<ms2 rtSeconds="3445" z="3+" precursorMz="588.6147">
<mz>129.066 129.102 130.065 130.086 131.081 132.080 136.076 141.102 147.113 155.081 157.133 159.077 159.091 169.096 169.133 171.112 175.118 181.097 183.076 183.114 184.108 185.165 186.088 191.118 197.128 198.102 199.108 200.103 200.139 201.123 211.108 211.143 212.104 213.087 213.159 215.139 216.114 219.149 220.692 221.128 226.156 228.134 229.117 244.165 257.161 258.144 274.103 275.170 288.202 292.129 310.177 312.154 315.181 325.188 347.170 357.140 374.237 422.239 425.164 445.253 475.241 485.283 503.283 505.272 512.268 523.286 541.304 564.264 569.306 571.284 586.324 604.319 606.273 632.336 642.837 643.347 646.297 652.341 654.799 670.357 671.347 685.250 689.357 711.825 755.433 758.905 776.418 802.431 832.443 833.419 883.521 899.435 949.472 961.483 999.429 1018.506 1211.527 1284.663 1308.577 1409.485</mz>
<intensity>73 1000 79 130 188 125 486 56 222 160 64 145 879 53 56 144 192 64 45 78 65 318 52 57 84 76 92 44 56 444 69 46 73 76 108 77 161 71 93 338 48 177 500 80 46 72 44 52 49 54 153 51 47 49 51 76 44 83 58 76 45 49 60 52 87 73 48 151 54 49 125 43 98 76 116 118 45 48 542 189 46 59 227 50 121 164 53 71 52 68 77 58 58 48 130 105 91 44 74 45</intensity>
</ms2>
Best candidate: VEINPPDDMEWKKY
Chance of being right: 0.90
PTMs: none
Chemical formula: C80H118N18O25S
Calculated monoisotopic mass: 1762.8236 Da
Precursor mass error: -0.8 ppm
Share of listed intensity explained: 31%
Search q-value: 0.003
Protein match: Protein SGT1 homolog (SUGT1, Q9Y2Z0)
Species: Homo sapiens
Order taken from the database: V1-E2, P6-K12, K13-Y14
Identified fragments:
immonium Y 136.076
immonium W 159.091
a2 201.123
b2-H2O 211.108
b2 229.117
y2 310.177
internal INP 325.188
internal INPP 422.239
internal PPDD 425.164
y9 2+ 606.273
b6-H2O 632.336
y10-NH3 2+ 646.297
y10 2+ 654.799
internal PPDDME 685.250
y11 2+ 711.825
y9 1211.527
y10 1308.577

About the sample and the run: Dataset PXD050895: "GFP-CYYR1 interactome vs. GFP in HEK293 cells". The sample was obtained from Homo sapiens. Recorded for this sample: strain: HEK293; material: cell lysate; extract: GFP-Trap affinity pull-down. Protease used: trypsin. The instrument was Q Exactive HF-X, and the fragmentation method was HCD.